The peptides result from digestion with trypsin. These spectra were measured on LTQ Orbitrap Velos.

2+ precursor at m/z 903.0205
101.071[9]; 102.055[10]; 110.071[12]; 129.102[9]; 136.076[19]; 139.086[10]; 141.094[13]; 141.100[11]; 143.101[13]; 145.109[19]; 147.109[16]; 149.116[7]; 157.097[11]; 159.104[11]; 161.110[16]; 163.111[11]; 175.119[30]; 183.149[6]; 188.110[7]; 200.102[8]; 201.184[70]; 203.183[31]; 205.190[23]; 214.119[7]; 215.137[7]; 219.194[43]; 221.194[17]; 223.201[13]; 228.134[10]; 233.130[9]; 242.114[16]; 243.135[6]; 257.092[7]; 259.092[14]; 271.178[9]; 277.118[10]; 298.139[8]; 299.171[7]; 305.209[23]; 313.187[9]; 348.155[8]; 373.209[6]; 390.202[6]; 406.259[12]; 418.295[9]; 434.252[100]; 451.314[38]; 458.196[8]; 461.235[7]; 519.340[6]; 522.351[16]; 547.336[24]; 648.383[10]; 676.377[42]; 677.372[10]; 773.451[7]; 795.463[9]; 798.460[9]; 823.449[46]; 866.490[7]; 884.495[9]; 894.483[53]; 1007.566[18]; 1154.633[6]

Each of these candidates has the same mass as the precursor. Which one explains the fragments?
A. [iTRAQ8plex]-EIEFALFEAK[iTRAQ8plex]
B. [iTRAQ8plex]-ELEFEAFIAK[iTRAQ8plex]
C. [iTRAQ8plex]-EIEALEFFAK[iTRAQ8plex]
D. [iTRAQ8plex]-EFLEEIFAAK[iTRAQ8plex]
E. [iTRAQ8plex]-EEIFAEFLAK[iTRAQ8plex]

[iTRAQ8plex]-EIEFALFEAK[iTRAQ8plex], listed as A. Count the b and y ions that match: 10 for A, 6 for B, 5 for C, 4 for D and 6 for E.

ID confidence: high
Fragment matches:
* 451.314 = y1
* 522.351 = y2
* 798.460 = y4
* 434.252 = b1
* 547.336 = b2
* 676.377 = b3
* 823.449 = b4
* 894.483 = b5
* 1007.566 = b6
* 1154.633 = b7
* 406.259 = a1
* 519.340 = a2
* 648.383 = a3
* 866.490 = a5
* 348.155 = int EFA
* 390.202 = int IEF
* 461.235 = int IEFA
* 102.055 = Imm-E
* 305.209 = whole tag